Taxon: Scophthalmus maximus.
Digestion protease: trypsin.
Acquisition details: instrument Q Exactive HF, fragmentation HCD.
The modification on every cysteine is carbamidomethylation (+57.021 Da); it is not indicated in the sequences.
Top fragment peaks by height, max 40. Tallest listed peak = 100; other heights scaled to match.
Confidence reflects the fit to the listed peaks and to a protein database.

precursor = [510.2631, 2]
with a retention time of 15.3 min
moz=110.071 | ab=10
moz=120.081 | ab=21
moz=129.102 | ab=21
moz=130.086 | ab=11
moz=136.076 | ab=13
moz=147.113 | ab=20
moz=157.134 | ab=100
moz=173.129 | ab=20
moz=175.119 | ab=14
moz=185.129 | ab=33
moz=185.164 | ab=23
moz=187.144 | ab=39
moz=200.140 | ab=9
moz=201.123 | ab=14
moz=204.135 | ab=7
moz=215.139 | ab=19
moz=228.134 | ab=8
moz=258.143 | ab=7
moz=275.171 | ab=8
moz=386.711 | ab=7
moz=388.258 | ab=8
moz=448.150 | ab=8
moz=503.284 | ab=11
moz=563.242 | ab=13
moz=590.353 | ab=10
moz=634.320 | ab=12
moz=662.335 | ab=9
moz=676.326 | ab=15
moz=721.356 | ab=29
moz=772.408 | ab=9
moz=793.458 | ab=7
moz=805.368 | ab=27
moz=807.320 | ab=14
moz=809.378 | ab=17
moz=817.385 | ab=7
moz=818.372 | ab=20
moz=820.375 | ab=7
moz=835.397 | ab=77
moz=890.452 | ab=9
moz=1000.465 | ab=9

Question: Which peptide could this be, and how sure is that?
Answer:
1. ALNSMDLQK - very strong, 99%

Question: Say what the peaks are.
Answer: 129.102 [y1-H2O]; 130.086 [y1-NH3]; 147.113 [y1]; 157.134 [a2]; 185.129 [b2]; 200.140 [int(LN-CO)]; 228.134 [int(LN)]; 258.143 [y2-NH3]; 275.171 [y2]; 388.258 [y3]; 448.150 [int(NSMD)]; 503.284 [y4]; 634.320 [y5]; 721.356 [y6]; 817.385 [y7-H2O]; 818.372 [y7-NH3]; 835.397 [y7]

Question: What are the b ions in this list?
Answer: b2.

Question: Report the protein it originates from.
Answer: Charged multivesicular body protein 1A (chmp1a, A0A6A4T6M4), residues 99 to 107.